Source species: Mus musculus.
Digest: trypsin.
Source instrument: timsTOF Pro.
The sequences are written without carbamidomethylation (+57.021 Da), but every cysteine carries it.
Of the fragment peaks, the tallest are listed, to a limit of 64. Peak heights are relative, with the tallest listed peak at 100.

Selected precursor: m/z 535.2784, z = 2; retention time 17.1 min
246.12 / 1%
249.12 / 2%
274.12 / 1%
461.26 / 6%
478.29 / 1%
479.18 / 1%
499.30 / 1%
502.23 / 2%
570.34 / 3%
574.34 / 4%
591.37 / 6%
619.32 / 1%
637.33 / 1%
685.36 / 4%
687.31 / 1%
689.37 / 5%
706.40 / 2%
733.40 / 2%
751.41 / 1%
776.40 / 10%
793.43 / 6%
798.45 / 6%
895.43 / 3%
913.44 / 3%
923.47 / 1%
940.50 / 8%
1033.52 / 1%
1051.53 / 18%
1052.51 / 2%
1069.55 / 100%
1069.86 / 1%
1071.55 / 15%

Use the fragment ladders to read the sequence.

Precursor at m/z 535.2784 and 2+, hence neutral mass 1068.542 Da.

y-ion series, C-terminus onward, starting at 19.018 (water plus a proton):
y? 478.29: +459.27 = a gap of unknown composition
y? 591.37: +113.08 = L/I
y? 706.40: +115.03 = D
y? 793.43: +87.03 = S
y? 940.50: +147.07 = F
Final y -> MH+: 129.05 = E

Reading the b ions from the N-terminus, with a proton (1.007) as the start:
b? 479.18: +478.17 = a gap of unknown composition
b? 895.43: +416.25 = a gap of unknown composition
What remains between the final b ion and the whole peptide (MH+, less water)? 156.11 = R

b 895.43 plus y 478.29 differs from the neutral mass plus two protons by 303.16 = maybe F + R; order not shown

The steps fix EFSDL{303.16}R, where a mass stands for residues that they leave open. I and L are not distinguished.

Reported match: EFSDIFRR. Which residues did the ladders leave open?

303.16: FR, 303.170 by calculation
Peptide mass: 1068.535 Da (calculated).

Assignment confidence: very high
Assignments: {"y3": 478.29, "y4": 591.37, "y5": 706.40, "y6": 793.43, "y7": 940.50, "b4": 479.18, "b7": 895.43, "y3-NH3": 461.26, "y4-NH3": 574.34, "y5-NH3": 689.37, "y6-NH3": 776.40, "y7-NH3": 923.47, "a2": 249.12, "p": 1069.55}